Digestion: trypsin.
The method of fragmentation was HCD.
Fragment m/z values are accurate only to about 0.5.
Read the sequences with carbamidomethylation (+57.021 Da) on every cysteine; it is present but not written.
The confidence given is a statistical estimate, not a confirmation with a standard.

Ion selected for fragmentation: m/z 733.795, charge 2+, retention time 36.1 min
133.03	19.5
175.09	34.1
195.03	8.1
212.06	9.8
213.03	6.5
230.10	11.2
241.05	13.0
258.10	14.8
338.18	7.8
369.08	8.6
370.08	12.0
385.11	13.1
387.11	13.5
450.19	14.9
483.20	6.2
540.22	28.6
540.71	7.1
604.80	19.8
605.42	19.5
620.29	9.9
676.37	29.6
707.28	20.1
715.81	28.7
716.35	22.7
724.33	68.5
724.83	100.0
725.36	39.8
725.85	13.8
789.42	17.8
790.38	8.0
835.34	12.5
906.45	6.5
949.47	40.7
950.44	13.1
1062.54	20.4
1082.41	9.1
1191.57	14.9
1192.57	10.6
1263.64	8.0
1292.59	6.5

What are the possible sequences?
{"[Gln->pyro-Glu]-QICSCQSGICDR": "confident"}

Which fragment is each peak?
175.09 is y1+ | 385.11 is b3+ | 450.19 is y3+ | 620.29 is y5+ | 707.28 is y6+ | 724.83 is precursor-H2O++ | 835.34 is y7+ | 1082.41 is y9+ | 1292.59 is b11+

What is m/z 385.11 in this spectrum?
The identity of the m/z 385.11 peak is b3+: the first 3 residues (QIC), charge 1+.